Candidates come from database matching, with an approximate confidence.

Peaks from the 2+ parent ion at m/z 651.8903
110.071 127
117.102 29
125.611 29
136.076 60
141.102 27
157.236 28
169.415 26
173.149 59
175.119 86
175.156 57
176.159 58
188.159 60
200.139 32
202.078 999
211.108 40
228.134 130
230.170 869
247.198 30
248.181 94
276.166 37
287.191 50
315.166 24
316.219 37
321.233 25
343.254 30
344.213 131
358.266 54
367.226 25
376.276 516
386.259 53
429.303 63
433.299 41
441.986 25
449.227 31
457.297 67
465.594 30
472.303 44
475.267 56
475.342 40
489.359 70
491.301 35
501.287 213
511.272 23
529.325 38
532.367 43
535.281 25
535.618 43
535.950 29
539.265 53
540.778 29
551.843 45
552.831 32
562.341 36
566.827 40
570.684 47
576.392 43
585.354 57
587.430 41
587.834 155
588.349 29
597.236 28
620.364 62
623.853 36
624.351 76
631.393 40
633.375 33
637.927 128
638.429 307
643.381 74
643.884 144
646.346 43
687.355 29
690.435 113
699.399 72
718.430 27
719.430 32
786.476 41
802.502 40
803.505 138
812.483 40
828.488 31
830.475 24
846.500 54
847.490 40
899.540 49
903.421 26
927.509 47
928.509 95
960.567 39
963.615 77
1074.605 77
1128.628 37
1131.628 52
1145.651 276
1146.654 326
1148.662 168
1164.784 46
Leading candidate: (tmt)-NIQNIDK(tmt)
How sure: 80%
Alternative assignments: (tmt)-NLQNLDK(tmt) (confidence 15%)
The sequence fits with Ile and with Leu.
Fragment matches (top candidate):
- intact tag, 230.170
- a1+, 316.219
- b1+, 344.213
- y1-H2O+, 358.266
- y1+, 376.276
- a2+, 429.303
- b2+, 457.297
- y2+, 491.301
- b3+, 585.354
- prec-NH3++, 643.381
- b4+, 699.399
- y4+, 718.430
- b5+, 812.483
- b6+, 927.509

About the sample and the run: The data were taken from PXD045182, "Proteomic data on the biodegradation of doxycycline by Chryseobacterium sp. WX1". Sample from Chryseobacterium sp. P567. Sample details: strain: WX1; material: cells; time: 24 h; medium: doxycycline degradation medium. Protein cleavage by trypsin. Instrument and fragmentation method: Orbitrap Exploris 480, HCD.